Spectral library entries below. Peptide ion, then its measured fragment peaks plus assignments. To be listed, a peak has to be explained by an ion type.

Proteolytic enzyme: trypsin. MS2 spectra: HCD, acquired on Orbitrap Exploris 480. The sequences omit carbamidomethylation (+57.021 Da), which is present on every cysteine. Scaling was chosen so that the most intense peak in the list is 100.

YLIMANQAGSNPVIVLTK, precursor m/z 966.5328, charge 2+
101.071	53	imm Q
129.102	33	y1-H2O
136.075	51	imm Y
249.160	34	a2
277.154	99	b2
361.243	52	y3
390.238	66	b3
460.314	51	y4
769.519	44	y7
1027.619	96	y10
1098.651	100	y11
1340.756	74	y13
1411.789	55	y14
Confidence in the match: confident